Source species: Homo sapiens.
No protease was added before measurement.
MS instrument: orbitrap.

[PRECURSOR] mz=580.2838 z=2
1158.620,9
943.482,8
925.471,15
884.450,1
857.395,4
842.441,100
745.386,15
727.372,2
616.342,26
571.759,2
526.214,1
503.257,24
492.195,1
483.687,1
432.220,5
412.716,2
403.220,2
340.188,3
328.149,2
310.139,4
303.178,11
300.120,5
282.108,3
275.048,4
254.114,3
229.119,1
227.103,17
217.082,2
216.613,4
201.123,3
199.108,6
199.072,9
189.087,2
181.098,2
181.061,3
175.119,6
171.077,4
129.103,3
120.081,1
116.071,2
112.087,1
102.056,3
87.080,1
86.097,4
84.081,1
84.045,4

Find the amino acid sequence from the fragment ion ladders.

Precursor m/z 580.2838, charge 2+, neutral mass 1158.553 Da.

The y series goes from the C-terminus, and its starting value is water plus a proton (19.018):
y1 175.119: +156.101 = R
y2 303.178: +128.059 = Q
y3 432.220: +129.042 = E
y4 503.257: +71.037 = A
y5 616.342: +113.085 = L/I
y6 745.386: +129.044 = E
y7 842.441: +97.055 = P
y8 943.482: +101.041 = T
Interval from the last y ion to the full peptide (MH+): 216.08 = possibly C + L/I, or D + T, or E + S

The b series goes from the N-terminus, and its starting value is a proton (1.007):
b2 217.082: +216.075 = possibly C + L/I, or D + T, or E + S
b ion 857.395: +640.313 = residues left unassigned
Delta (MH+ - H2O - last b): 284.15 = possibly Q + R

That gives (216.075 Da)TPELAEQR; these steps do not settle the rest. Read L as L or I.

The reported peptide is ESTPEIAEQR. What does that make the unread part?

- ES: calculated 216.075, observed 216.075
Its calculated mass is 1158.552 Da, and the precursor gives 1158.553.

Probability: 0.99
Explained peaks:
  842.441 y7
  616.342 y5
  503.257 y4
  227.103 int. PE
  745.386 y6
  925.471 y8-H2O
  303.178 y2
  199.072 b2-H2O
  943.482 y8
  175.119 y1
  199.108 int. TP
  300.120 b3-H2O
  432.220 y3
  86.097 Imm-L/I
  84.045 Imm-E-H2O
  857.395 b8
  310.139 int. TPE-H2O
  340.188 int. PEI
  102.056 a1
  189.087 a2
  412.716 y7-H2O++
  217.082 b2
  727.372 y6-H2O
  181.098 int. TP-H2O
  328.149 int. TPE
  526.214 b5-H2O
  112.087 Imm-R-NH3